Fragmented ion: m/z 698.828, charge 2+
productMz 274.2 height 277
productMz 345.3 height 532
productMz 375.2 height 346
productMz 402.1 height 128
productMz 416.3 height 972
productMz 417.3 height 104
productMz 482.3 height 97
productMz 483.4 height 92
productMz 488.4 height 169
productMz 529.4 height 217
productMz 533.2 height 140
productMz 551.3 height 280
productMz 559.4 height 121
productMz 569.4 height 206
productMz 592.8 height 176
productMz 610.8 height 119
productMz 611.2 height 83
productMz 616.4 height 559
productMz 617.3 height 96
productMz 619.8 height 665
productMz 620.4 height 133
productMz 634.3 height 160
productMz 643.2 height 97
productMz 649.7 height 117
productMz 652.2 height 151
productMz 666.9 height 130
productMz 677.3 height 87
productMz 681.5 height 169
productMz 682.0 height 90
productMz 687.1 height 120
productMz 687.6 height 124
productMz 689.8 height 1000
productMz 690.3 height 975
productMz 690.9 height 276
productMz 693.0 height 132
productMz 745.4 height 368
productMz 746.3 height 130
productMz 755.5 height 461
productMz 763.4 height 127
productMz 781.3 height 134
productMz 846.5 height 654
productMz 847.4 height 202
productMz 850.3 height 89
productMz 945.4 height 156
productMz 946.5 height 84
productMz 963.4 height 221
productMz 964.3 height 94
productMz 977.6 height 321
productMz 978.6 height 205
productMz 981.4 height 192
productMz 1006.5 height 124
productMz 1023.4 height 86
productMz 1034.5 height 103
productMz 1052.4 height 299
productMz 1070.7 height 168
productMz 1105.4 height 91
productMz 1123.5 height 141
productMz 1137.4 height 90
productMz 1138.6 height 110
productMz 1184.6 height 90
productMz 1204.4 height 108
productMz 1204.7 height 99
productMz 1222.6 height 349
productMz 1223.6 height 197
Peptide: SATC(cam)MTESIAAVR 99%
PTMs: carbamidomethylation on C4
Elemental formula: C55H97N17O21S2
Monoisotopic mass: 1395.6486 Da
Intensity explained: 64%
Cleavages seen: 11 of 12
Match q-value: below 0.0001
Protein match: Aminopeptidase N (AB1Y20_008908, A0AB34K2L6)
Taxon: Prymnesium parvum
Order not fixed by the main ion series: S1-A2
Peaks accounted for: 274.2 y(2)+; 345.3 y(3)+; 402.1 b(4)-H2O+; 416.3 y(4)+; 417.3 y(4)+ iso1; 529.4 y(5)+; 533.2 b(5)-H2O+; 551.3 b(5)+; 569.4 y(10)++; 616.4 y(6)+; 617.3 y(6)+ iso1; 619.8 y(11)++; 634.3 b(6)-H2O+; 652.2 b(6)+; 689.8 precursor-H2O++; 745.4 y(7)+; 746.3 y(7)+ iso1; 763.4 b(7)-H2O+; 781.3 b(7)+; 846.5 y(8)+; 847.4 y(8)+ iso1; 850.3 b(8)-H2O+; 963.4 b(9)-H2O+; 964.3 b(9)-H2O+ iso1; 977.6 y(9)+; 978.6 y(9)+ iso1; 981.4 b(9)+; 1034.5 b(10)-H2O+; 1052.4 b(10)+; 1123.5 b(11)+; 1222.6 b(12)+; 1223.6 b(12)+ iso1

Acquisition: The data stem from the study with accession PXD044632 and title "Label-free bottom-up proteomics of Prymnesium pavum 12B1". Sample from Prymnesium parvum. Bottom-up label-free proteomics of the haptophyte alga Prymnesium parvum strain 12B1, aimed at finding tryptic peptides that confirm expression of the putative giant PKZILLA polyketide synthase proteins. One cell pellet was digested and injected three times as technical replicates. Sample details: strain: 12B1; material: lyophilized cell pellet; extract: tryptic peptides (urea/SDS lysate). The proteins underwent trypsin digestion. Setup: Orbitrap Fusion, CID. Fragment m/z values are accurate only to about 0.5.